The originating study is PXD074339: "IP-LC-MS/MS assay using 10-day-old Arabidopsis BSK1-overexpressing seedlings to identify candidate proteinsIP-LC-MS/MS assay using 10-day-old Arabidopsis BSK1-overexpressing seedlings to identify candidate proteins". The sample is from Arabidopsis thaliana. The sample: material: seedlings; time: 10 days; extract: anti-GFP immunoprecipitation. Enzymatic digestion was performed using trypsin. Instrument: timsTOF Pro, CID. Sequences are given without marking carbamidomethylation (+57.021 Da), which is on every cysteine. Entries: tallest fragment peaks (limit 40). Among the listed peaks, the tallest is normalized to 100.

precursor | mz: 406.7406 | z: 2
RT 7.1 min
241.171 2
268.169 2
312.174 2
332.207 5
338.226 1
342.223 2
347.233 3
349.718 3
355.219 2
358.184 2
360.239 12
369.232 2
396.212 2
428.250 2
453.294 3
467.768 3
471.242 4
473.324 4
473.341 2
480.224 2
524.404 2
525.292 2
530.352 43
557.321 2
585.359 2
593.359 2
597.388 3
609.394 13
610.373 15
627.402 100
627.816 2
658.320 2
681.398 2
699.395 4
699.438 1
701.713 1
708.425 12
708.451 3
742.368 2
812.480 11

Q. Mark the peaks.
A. {"360.239": "y3 +GKR", "473.324": "y4 +L", "627.402": "y6 +PG", "349.718": "y7^2 +A", "342.223": "y3-H2O", "610.373": "y6-NH3", "681.398": "y7-NH3"}

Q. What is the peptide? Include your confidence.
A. NAPGLGKR
Confidence: 0.90
Not ruled out: none

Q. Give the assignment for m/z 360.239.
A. m/z 360.239 is identified as y3, representing the last 3 residues (GKR), charge 1+.

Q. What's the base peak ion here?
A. Peak m/z 627.402 -> y6: the last 6 residues (PGLGKR), charge 1+.

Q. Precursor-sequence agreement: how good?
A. Theory gives m/z 406.7405; the error is then +0.3 ppm.

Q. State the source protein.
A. Patellin-1 (PATL1, Q56WK6), residues 375 to 382; the same sequence is also encoded elsewhere (other genes: 3).